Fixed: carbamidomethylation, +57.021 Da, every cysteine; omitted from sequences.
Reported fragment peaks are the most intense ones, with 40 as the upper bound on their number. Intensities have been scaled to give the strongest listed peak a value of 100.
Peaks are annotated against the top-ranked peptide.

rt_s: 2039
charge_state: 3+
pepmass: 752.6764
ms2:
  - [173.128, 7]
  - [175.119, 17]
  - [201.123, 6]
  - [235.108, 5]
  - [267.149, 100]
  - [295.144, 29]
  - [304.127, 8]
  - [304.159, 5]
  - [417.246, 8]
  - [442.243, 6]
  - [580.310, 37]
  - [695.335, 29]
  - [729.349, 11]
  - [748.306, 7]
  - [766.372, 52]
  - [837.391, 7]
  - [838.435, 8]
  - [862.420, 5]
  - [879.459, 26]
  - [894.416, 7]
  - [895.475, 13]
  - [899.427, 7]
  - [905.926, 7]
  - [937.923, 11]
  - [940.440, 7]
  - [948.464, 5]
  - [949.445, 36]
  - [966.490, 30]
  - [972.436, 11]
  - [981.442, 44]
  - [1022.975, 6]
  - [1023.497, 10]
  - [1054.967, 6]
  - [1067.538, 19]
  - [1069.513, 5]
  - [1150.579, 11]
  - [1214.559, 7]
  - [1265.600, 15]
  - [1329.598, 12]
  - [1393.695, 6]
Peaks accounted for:
  175.119 y1
  304.159 y2
  417.246 y3
  580.310 y4
  695.335 y5
  766.372 y6
  879.459 y7
  966.490 y8
  1067.538 y9
  1214.559 y10
  1329.598 y11
  729.349 y12^2
  837.391 y14^2
  894.416 y15^2
  937.923 y16^2
  981.442 y17^2
  1054.967 y18^2
  295.144 b2
  1150.579 y10-CH4SO
  1265.600 y11-CH4SO
  1393.695 y12-CH4SO
  905.926 y16-CH4SO^2
  949.445 y17-CH4SO^2
  972.436 y17-H2O^2
  1022.975 y18-CH4SO^2
  267.149 a2
  173.128 internal SL-CO
  201.123 internal SL
  235.108 internal FS
Proposed peptide: FFSSNSEKDM[Oxidation]TSLADYLER
ID confidence: confident
Next best: none in contention
Modifications: oxidation on M10; Elemental formula: C97H146N24O36S; Theoretical neutral mass: 2255.0052 Da; Matched intensity: 87%; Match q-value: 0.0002; Measured neutral mass: 2255.007 Da; Residues the ladder does not order: S6-E7

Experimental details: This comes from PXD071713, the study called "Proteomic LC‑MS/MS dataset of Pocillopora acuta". Sample origin: Pocillopora acuta. The sample: material: whole larvae (pool of 10); time: stage 4 settler. The enzyme used for digestion was trypsin. Note that the data were acquired on Q Exactive HF with HCD fragmentation.